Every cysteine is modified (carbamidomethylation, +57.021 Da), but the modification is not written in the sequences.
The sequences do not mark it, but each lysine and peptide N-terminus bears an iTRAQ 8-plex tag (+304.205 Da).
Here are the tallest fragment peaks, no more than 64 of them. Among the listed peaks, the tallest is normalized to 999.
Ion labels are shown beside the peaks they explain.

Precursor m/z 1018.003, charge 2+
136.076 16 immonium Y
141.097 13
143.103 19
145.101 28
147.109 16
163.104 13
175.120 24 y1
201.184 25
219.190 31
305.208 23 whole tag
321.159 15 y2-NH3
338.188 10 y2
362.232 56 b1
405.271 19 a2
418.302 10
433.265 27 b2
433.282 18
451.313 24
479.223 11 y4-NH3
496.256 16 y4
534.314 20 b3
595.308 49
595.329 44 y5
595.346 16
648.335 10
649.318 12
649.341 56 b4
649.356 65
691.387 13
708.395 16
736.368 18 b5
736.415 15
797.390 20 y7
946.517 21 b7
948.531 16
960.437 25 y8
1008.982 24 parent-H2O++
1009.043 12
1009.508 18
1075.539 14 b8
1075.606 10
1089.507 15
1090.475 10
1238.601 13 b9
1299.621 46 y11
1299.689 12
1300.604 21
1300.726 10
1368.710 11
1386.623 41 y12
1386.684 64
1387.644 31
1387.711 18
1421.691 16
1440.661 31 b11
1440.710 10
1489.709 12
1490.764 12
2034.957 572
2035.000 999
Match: GATDSPIEYSDVSAYR, 99%
Elemental formula: C81[13C]7H135N22[15N]O32
Monoisotopic mass: 2033.9849 Da
Matched intensity: 21%
Bond coverage: 12 of 15
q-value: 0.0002
Order taken from the database: P6-I7, S10-D11, S13-A14

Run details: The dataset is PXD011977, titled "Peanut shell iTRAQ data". The sample was prepared from Arachis hypogaea. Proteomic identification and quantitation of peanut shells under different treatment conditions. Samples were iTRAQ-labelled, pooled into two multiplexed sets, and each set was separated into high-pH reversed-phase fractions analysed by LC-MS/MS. Conditions of this sample: run type: fraction series; material: shell; extract: high-pH reversed-phase peptide fraction; itraq channels: mixed treatment conditions. Proteins were subjected to digestion with trypsin. Spectra were acquired on TripleTOF 5600.